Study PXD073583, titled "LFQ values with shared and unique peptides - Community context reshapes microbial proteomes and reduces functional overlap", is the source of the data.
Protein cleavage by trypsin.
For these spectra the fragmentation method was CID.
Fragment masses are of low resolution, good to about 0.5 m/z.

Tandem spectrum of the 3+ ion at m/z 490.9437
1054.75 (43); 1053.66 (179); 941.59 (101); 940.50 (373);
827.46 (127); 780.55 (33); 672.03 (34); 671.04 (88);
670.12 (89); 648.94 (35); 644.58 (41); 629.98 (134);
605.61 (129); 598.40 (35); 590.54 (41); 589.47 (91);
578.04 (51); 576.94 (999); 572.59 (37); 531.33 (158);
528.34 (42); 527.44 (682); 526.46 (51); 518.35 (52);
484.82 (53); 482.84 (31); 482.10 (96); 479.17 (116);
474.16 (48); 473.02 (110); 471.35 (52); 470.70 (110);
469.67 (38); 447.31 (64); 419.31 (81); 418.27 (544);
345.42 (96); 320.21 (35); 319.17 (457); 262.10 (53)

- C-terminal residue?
  Arginine, i.e. R.

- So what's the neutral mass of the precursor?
  Result 1469.809 Da; calc: (m/z − 1.00728) × 3.

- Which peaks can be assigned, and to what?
  576.94 → b_11(2+)
527.44 → b_10(2+)
418.27 → y_4
319.17 → y_3
940.50 → b_9
1053.66 → b_10
531.33 → y_5
629.98 → y_12(2+)
605.61 → b_12(2+)
827.46 → b_8
470.70 → b_9(2+)
941.59 → b_9 iso1
419.31 → y_4 iso1
262.10 → y_2
518.35 → b_10-H2O(2+)
1054.75 → b_10 iso1
648.94 → b_13(2+)

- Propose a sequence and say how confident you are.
  VIEGEALDLIVGSR - firm